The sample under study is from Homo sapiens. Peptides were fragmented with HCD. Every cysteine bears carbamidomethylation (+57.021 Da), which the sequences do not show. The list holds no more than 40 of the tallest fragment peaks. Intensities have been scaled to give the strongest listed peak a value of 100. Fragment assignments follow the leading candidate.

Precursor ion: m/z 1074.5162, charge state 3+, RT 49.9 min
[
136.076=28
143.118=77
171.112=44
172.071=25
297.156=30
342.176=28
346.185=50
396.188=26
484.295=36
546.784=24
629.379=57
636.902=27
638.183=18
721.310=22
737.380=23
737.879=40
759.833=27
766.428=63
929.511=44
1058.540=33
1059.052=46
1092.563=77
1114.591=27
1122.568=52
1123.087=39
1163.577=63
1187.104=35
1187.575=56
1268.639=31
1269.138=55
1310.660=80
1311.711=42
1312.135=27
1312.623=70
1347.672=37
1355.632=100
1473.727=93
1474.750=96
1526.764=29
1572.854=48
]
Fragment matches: 346.185 (y_3) | 629.379 (y_6) | 766.428 (y_7) | 929.511 (y_8) | 1092.563 (y_9) | 546.784 (y_9++) | 1163.577 (y_10) | 1310.660 (y_11) | 1473.727 (y_12) | 737.380 (y_12++) | 1312.135 (y_22++) | 1355.632 (y_23++) | 171.112 (b_2) | 342.176 (b_4) | 143.118 (a_2) | 172.071 (GN internal) | 136.076 (imm(Y)) | 737.879 (y_12++ iso1)
Proposed peptide: AVGNGLSSYEQNDNSLVYFAYYHGLLGNR
Certainty: probable, 90%
Other possibilities: n/a
Mods: none | Monoisotopic mass: 3220.5214 Da | Precursor error: +1.7 ppm | Backbone bonds with an ion: 12 of 28 | Species: Homo sapiens | Neutral mass: 3220.527 Da | Order not shown by the fragments: A1-V2, G3-N4, G5-L6, S8-V17, G24-L26, G27-R29